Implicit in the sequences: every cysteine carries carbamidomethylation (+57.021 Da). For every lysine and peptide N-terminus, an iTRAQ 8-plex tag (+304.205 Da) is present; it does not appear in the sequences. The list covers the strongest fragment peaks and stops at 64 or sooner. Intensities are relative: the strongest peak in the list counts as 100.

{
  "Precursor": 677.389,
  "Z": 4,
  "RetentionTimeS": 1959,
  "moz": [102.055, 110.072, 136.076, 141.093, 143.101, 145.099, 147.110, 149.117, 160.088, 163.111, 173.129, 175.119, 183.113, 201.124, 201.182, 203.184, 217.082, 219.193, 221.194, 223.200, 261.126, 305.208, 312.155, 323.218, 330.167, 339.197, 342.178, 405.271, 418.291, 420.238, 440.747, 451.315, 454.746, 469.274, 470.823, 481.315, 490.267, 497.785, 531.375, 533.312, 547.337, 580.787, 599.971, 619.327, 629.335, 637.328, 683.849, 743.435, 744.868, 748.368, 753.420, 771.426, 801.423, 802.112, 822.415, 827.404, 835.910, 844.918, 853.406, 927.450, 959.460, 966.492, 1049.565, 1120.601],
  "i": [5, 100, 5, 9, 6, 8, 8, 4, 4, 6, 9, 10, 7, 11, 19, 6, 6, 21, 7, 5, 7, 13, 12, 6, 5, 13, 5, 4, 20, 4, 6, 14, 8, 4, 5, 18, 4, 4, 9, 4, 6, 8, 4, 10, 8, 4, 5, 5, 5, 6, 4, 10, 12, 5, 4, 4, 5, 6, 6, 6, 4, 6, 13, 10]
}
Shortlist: {"RTDIFGAGDEETGIGKK": "90%"}
Bonds covered: 9 of 16
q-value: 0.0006
Species: Penaeus vannamei
Residues the ladder does not order: R1-D3, I4-F5, A7-D9, T12-G13, G15-K16
Labelled peaks: 451.32: y1, 470.82: y3 2+, 339.20: b3 2+, 469.27: b5 2+, 497.79: b6 2+, 619.33: b9 2+, 683.85: b10 2+, 748.37: b11 2+, 827.40: b13 2+, 102.06: imm E

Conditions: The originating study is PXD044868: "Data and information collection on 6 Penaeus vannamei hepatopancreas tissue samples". Species: Penaeus vannamei. Recorded for this sample: material: hepatopancreas; treatment: white spot syndrome virus infection; time: 12 h post infection. The proteins underwent trypsin digestion. Source instrument: Q Exactive HF.